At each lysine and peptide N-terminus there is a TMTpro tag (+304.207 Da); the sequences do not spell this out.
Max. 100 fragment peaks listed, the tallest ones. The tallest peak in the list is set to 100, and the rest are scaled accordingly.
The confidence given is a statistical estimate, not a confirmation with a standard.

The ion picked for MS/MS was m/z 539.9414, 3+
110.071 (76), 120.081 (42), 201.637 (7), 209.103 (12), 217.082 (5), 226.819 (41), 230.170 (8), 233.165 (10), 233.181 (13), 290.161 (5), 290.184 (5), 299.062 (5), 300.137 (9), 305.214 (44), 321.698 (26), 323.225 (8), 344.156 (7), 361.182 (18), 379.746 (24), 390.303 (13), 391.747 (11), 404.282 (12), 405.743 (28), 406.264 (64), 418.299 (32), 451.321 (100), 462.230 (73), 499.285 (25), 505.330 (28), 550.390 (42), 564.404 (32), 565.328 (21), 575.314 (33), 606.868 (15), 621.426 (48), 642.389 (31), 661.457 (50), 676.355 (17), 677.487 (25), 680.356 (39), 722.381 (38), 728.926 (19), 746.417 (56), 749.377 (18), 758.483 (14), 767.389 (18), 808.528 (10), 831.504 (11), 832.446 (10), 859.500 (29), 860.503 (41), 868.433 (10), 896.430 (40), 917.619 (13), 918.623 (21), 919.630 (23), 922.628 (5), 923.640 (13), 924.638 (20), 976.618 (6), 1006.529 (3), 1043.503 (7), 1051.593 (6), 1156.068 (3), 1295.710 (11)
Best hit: PYDSEFITGER
P(correct): 99%
Elemental formula: C66[13C]7H109N15[15N]2O24 | Monoisotopic mass: 1616.8007 Da | Error: +1.0 ppm | Intensity explained: 26% | Cleavages seen: 7 of 10
Ions assigned:
| m/z | ion |
|---|---|
| 120.081 | imm. F |
| 305.214 | whole tag |
| 344.156 | y(3)-NH3 |
| 361.182 | y(3) |
| 462.230 | y(4) |
| 565.328 | b(2) |
| 575.314 | y(5) |
| 680.356 | b(3) |
| 722.381 | y(6) |
| 749.377 | b(4)-H2O |
| 767.389 | b(4) |
| 868.433 | a(5) |
| 896.430 | b(5) |
| 1043.503 | b(6) |

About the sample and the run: Proteolytic enzyme: trypsin. Instrument used: Orbitrap Fusion Lumos.